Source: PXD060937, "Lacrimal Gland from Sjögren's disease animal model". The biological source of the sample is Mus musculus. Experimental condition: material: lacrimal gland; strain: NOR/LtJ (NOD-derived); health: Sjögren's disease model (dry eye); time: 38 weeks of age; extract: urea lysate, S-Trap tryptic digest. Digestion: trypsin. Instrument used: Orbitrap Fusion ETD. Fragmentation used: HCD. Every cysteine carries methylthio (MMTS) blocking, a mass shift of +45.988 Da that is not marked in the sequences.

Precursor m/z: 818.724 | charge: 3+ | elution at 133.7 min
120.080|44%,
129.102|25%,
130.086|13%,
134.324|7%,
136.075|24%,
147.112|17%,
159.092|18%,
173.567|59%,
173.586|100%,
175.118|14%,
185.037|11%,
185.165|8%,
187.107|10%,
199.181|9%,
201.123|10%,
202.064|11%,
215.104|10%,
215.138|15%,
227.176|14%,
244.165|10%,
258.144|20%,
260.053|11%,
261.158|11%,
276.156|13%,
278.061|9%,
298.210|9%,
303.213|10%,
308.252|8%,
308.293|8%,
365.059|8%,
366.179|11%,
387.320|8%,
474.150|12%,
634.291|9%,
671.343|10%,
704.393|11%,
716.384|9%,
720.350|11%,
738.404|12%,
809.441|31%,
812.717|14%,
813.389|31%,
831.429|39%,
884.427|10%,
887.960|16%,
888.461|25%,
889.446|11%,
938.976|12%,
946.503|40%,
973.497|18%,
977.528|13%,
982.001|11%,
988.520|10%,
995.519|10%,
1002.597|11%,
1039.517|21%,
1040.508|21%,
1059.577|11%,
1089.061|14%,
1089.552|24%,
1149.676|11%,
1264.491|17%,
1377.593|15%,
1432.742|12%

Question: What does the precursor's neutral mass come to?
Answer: (m/z − 1.00728) × 3 = 2453.150 Da.

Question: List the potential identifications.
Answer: QCVDSTLTEEDKIHATTFIEK
Confidence in the match: 99%

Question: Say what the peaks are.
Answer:
imm F	120.080
y8+	946.503
y14++	831.429
y7+	809.441
y1-H2O+	129.102
y15++ isotope	888.461
y18++	1039.517
y2-H2O+	258.144
y17-NH3++	973.497
y1+	147.112
y15++	887.960
b12-H2O+	1377.593
precursor-H2O+++	812.717
y19++	1089.061
y2+	276.156
y1-NH3+	130.086
b4-H2O+	474.150
y6+	738.404
b2-H2O+	260.053
y17++	982.001
y9+	1059.577
b2+	278.061
y12++	716.384

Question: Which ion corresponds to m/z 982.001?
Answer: m/z 982.001 represents y17++, namely the last 17 residues (STLTEEDKIHATTFIEK), charge 2+.

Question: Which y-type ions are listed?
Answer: y1, y2, y6, y7, y8, y9, y12, y14, y15, y17, y18 and y19.